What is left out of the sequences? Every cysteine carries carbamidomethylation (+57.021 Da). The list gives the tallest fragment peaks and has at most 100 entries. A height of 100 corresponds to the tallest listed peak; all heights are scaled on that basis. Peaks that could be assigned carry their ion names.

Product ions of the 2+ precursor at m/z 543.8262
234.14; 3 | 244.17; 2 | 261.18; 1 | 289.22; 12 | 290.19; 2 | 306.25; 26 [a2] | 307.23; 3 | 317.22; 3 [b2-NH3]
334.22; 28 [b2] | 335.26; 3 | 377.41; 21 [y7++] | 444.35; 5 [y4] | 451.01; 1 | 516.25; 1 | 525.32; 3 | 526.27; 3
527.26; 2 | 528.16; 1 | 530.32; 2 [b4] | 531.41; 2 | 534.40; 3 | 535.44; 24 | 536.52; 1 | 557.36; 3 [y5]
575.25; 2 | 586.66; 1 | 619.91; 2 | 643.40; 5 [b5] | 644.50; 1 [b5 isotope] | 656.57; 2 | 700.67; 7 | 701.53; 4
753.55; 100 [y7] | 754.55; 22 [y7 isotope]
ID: WFPVLGVLR
Assignment confidence: 99%
Mods: none | Calculated monoisotopic mass: 1085.6386 Da | Bond coverage: 3 of 8 | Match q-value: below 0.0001 | Observed mass: 1085.638 Da

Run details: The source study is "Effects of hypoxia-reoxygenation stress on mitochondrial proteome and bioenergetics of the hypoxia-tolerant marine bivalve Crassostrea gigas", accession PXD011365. The material is from Magallana gigas. Experimental condition: material: gill mitochondria; extract: phosphoprotein-enriched mitochondrial proteins. Digestion was done with trypsin. Fragment m/z values are accurate only to about 0.5.